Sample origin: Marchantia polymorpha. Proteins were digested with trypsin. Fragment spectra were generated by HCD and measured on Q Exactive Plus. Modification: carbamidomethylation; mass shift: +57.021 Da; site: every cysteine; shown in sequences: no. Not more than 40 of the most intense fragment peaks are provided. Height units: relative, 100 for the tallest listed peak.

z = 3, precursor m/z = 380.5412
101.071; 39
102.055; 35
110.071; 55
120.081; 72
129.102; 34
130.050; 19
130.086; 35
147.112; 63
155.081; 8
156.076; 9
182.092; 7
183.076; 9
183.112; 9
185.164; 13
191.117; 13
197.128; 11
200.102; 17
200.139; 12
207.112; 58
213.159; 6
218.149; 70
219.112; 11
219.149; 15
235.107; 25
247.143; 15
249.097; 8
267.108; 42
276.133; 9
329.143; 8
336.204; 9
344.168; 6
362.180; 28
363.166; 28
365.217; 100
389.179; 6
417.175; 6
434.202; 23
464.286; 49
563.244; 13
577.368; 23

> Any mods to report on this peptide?
No, none to report.

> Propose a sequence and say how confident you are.
SFQAELVFAK, probability 0.99

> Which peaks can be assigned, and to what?
ion	m/z
Imm-Q	101.071
Imm-E	102.055
Imm-F	120.081
y1-H2O	129.102
y1-NH3	130.086
y1	147.112
y3^2	183.112
internal LV-CO	185.164
internal FA-CO	191.117
internal QA	200.102
y2-H2O	200.139
a2	207.112
internal LV	213.159
y2	218.149
internal FA	219.112
internal VF-CO	219.149
b2	235.107
internal VF	247.143
internal FQ	276.133
internal QAE	329.143
b3	363.166
y3	365.217
b4-NH3	417.175
b4	434.202
y4	464.286
b5	563.244
y5	577.368

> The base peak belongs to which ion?
Identity of m/z 365.217: y3 - the last 3 residues (FAK), charge 1+.

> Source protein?
Ribulose bisphosphate carboxylase/oxygenase activase, chloroplastic (AXG93_3242s1460, A0A176WIP6), residues 172 to 181 (shared; other genes: 1).

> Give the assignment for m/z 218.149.
It is y2 at m/z 218.149: the last 2 residues (AK), charge 1+.